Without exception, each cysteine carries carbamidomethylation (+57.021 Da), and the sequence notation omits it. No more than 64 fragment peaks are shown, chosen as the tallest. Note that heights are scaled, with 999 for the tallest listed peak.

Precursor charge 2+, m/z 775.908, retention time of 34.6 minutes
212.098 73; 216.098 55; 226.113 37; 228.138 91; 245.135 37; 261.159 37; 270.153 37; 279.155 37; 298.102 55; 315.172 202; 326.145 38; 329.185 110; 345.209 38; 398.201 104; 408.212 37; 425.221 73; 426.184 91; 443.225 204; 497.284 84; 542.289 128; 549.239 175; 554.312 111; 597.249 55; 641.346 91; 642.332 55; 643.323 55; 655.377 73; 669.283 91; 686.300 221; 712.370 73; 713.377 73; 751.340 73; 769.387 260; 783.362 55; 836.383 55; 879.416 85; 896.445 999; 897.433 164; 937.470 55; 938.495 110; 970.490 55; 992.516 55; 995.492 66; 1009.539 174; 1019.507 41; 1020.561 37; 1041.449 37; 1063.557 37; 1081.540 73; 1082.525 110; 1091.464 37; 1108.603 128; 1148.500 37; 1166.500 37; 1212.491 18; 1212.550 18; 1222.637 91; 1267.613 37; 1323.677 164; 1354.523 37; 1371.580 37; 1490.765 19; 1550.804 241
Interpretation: VQTNVIPIHCQNK
Match probability: 0.99
Chemical formula: C66H111N21O20S; Monoisotopic mass: 1549.8035 Da; Bond coverage: 8 of 12; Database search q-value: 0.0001; Observed mass: 1549.801 Da; Residues the ladder does not order: V1-Q2, P7-I8, C10-Q11, N12-K13
Interpreted peaks: 216.10: internal-TN, 228.14: b2, 261.16: y2, 329.19: b3, 425.22: b4-H2O, 443.23: b4, 542.29: b5, 549.24: y4, 655.38: b6, 669.28: y5-NH3, 686.30: y5, 879.42: y7-NH3, 896.45: y7, 992.52: y8-NH3, 1009.54: y8, 1108.60: y9, 1222.64: y10, 1323.68: y11, 1550.80: precursor

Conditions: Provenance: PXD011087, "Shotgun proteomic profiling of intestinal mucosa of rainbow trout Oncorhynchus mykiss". The origin of the sample is Oncorhynchus mykiss. Conditions of this sample: material: posterior intestinal mucosa; treatment: Yersinia ruckeri biotype 1 (CSF007-82) bath exposure; time: 3 days post exposure; extract: FASP tryptic digest. Digestion was done with trypsin. Spectra were acquired on TripleTOF 5600.